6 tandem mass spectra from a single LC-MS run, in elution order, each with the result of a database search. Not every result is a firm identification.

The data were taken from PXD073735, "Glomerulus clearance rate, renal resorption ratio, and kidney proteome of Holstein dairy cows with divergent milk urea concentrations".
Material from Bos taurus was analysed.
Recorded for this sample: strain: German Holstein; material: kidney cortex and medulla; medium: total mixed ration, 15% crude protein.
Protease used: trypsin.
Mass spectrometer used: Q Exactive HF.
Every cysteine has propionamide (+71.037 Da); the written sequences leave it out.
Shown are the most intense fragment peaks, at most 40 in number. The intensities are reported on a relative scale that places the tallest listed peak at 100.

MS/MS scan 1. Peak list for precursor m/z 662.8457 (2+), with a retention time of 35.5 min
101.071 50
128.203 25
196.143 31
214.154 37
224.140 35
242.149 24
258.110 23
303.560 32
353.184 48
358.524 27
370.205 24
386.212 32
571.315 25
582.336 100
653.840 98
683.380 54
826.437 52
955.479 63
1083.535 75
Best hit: QLQEE[+14.0157]TPVGGPR
Confidence in the match: 90%
Modified residues: methylation on E5
Theoretical neutral mass: 1323.6783 Da
Precursor mass error: -1.1 ppm
Protein: NADH dehydrogenase [ubiquinone] 1 beta subcomplex subunit 9 (NDUFB9, Q02369)
Position in protein: 139-150
Residues the ladder does not order: Q1-L2, P7-V8, G9-R12
Labelled peaks:
101.071 50 a1+
128.203 25 ?
196.143 31 ?
214.154 37 a2+
224.140 35 b2-H2O+
242.149 24 b2+
258.110 23 ?
303.560 32 ?
353.184 48 b3-NH3+
358.524 27 ?
370.205 24 b3+
386.212 32 y4+
571.315 25 ?
582.336 100 y6+
653.840 98 prec-H2O++
683.380 54 y7+
826.437 52 y8+
955.479 63 y9+
1083.535 75 y10+

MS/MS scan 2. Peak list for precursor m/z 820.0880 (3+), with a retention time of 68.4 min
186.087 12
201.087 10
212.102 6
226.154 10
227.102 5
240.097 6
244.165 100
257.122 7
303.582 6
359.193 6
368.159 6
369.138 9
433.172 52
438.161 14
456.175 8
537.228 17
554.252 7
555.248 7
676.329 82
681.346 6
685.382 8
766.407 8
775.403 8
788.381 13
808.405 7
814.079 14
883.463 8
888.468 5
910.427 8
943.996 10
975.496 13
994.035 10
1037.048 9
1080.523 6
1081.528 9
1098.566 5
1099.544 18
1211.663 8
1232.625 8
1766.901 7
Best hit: QGAESVLQN[+0.9840]GLKQESLVPGYDPK
Confidence in the match: 80%
Competing matches: QGAESVLQNGLKQ[+0.9840]ESLVPGYDPK, 15%
These differ only in where the modification sits.
Protein: Sodium-coupled monocarboxylate transporter 2 (SLC5A12, A7MBD8)
Position in protein: 580-602
Labelled peaks, taking the likeliest candidate:
186.087 12 b2+
201.087 10 int. AE
212.102 6 ?
226.154 10 y2-H2O+
227.102 5 ?
240.097 6 b3-NH3+
244.165 100 y2+
257.122 7 b3+
303.582 6 ?
359.193 6 y3+
368.159 6 b4-H2O+
369.138 9 b4-NH3+
433.172 52 int. PGYD
438.161 14 ?
456.175 8 b5-NH3+
537.228 17 ?
554.252 7 b6-H2O+
555.248 7 b6-NH3+
676.329 82 y6+
681.346 6 ?
685.382 8 ?
766.407 8 ?
775.403 8 y7+
788.381 13 ?
808.405 7 ?
814.079 14 prec-H2O+++
883.463 8 b17-NH3++
888.468 5 y8+
910.427 8 b9-H2O+
943.996 10 y17++
975.496 13 y9+
994.035 10 ?
1037.048 9 y19++
1080.523 6 b11-H2O+
1081.528 9 b11-NH3+
1098.566 5 ?
1099.544 18 b21-NH3++
1211.663 8 ?
1232.625 8 y11+
1766.901 7 ?

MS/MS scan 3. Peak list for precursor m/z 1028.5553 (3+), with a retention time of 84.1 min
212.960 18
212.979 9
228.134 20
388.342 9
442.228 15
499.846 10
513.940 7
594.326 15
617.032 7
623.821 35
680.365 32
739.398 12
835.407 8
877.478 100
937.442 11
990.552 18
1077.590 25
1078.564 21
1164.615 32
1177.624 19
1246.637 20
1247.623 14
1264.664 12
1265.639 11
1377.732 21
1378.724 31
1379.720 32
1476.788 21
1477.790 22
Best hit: TSLLASHPAAEVSIVQVDVSSLPSVFQATK at M+2
Confidence in the match: 90%
Modified residues: none
Theoretical neutral mass: 3080.6394 Da
Protein: 3-keto-steroid reductase/17-beta-hydroxysteroid dehydrogenase 7 (HSD17B7, A4FUD2)
Position in protein: 46-75
Residues the ladder does not order: T1-E11, D18-V19, P23-V25, F26-K30
Labelled peaks:
212.960 18 ?
212.979 9 ?
228.134 20 int. VQ
388.342 9 ?
442.228 15 int. VQVD
499.846 10 ?
513.940 7 ?
594.326 15 y5+
617.032 7 ?
623.821 35 b13-H2O++
680.365 32 b14-H2O++
739.398 12 y14++
835.407 8 ?
877.478 100 y8+
937.442 11 ?
990.552 18 y9+
1077.590 25 y10+
1078.564 21 b11+
1164.615 32 y11+
1177.624 19 b12+
1246.637 20 b13-H2O+
1247.623 14 ?
1264.664 12 b13+
1265.639 11 ?
1377.732 21 b14+
1378.724 31 y13+
1379.720 32 y13+ iso1
1476.788 21 b15+
1477.790 22 y14+

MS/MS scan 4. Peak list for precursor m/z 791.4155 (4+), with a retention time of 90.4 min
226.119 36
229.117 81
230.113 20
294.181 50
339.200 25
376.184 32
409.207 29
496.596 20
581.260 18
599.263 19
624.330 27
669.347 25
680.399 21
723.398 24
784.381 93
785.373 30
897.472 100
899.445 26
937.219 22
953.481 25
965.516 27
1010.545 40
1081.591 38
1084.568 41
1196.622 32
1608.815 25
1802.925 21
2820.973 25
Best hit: EVLPQLVDAVTSAQTPDSLDAILDFLDFK at M+2
Confidence in the match: 90%
Modified residues: none
Theoretical neutral mass: 3159.6227 Da
Residues the ladder does not order: E1-V2, L3-L6, V7-A9, V10-T15, P16-L19, D24-L26, F28-K29
Labelled peaks:
226.119 36 int. PQ
229.117 81 b2+
230.113 20 int. QT
294.181 50 y2+
339.200 25 int. LPQ
376.184 32 int. LDF
409.207 29 y3+
496.596 20 ?
581.260 18 ?
599.263 19 int. PDSLDA
624.330 27 int. PQLVDA
669.347 25 ?
680.399 21 b6+
723.398 24 ?
784.381 93 y6+
785.373 30 ?
897.472 100 y7+
899.445 26 ?
937.219 22 ?
953.481 25 ?
965.516 27 b9+
1010.545 40 y8+
1081.591 38 y9+
1084.568 41 ?
1196.622 32 y10+
1608.815 25 y14+
1802.925 21 ?
2820.973 25 ?

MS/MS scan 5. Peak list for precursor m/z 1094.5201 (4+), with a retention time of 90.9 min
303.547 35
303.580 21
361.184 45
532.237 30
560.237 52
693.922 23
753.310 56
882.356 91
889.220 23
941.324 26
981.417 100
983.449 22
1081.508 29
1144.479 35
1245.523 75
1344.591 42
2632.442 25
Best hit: QEGYVYVLEFYGTNTLEVIHVSENMLVTYVENYDGER at M+2
Confidence in the match: 45%
Competing matches: QEGYVYVLEFYGTNTLEVIHVSEN[+0.9840]MLVTYVENYDGER at M+1, 5%; QEGYVYVLEFYGTN[+0.9840]TLEVIHVSENMLVTYVENYDGER at M+1, 5%; none of these, 45%
The extra dalton could be deamidation or an isotope peak.
Labelled peaks, taking the likeliest candidate:
303.547 35 ?
303.580 21 ?
361.184 45 y3+
532.237 30 ?
560.237 52 ?
693.922 23 ?
753.310 56 y6+
882.356 91 y7+
889.220 23 ?
941.324 26 ?
981.417 100 y8+
983.449 22 ?
1081.508 29 b9+
1144.479 35 y9+
1245.523 75 y10+
1344.591 42 y11+
2632.442 25 ?

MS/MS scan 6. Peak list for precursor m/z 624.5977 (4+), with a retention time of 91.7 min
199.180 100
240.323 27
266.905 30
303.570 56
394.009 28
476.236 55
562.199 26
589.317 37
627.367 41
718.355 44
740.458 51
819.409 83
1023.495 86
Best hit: LISLVDVLIFASSLGFTEIEAEK at M+1
Confidence in the match: 90%
Modified residues: none
Theoretical neutral mass: 2493.3618 Da
Protein: Lipopolysaccharide-responsive and beige-like anchor protein (LRBA, A0A3Q1MGD3)
Position in protein: 1408-1430
Residues the ladder does not order: L1-V7, L8-L14, G15-F16, E20-K23
Labelled peaks:
199.180 100 a2+
240.323 27 ?
266.905 30 ?
303.570 56 ?
394.009 28 ?
476.236 55 y4+
562.199 26 ?
589.317 37 y5+
627.367 41 ?
718.355 44 y6+
740.458 51 b7+
819.409 83 y7+
1023.495 86 y9+